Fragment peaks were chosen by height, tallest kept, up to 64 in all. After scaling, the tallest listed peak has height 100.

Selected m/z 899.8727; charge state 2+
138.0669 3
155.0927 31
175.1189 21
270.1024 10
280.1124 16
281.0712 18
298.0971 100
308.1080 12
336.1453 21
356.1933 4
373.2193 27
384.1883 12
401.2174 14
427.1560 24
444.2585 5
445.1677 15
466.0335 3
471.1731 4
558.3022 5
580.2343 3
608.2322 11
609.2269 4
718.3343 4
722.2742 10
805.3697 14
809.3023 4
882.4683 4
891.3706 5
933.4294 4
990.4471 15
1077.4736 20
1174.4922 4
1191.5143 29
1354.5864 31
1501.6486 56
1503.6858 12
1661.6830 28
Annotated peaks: 175.1189 y1 +R | 373.2193 y3 +PT | 444.2585 y4 +A | 558.3022 y5 +N | 718.3343 y6 +C[+57.0215] | 805.3697 y7 +S | 933.4294 y8 +Q | 990.4471 y9 +G | 1077.4736 y10 +S | 1191.5143 y11 +N | 1354.5864 y12 +Y | 1501.6486 y13 +F | 1661.6830 y14 +C[+57.0215] | 298.0971 b2 +HC[+57.0215] | 445.1677 b3 +F | 608.2322 b4 +Y | 722.2742 b5 +N | 809.3023 b6 +S | 356.1933 y3-NH3 | 1174.4922 y11-NH3 | 427.1560 b3-H2O | 270.1024 a2 | 580.2343 a4 | 891.3706 p-NH3(2+) | 280.1124 int(C[+57.0215]F-CO) | 308.1080 int(C[+57.0215]F) | 384.1883 int(NAPT) | 471.1731 int(C[+57.0215]FY)
Candidate sequences:
1. HC[+57.0215]FYNSGQSC[+57.0215]NAPTR | 0.99
Mods: carbamidomethylation on C2 and carbamidomethylation on C10
Calculated mass: 1797.7311 Da
Error: -0.2 ppm
Backbone bonds with an ion: 13 of 14
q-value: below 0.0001
Source protein: aldehyde dehydrogenase (NAD(+)) (Pden_2755, A1B5P5)
Residues: 276-290
Organism: Paracoccus denitrificans
Measured neutral mass: 1797.731 Da
Stretches of unproven order: P13-T14

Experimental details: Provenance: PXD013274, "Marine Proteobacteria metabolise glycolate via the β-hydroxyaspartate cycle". The analysed material came from Paracoccus denitrificans PD1222. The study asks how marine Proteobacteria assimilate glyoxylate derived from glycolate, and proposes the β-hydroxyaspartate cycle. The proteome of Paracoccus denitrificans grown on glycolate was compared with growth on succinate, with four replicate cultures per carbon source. Sample details: strain: PD1222; material: cells; time: mid-exponential phase; extract: SDS lysate, tryptic peptides (SP3). Enzyme: trypsin. Instrument of acquisition: Q Exactive.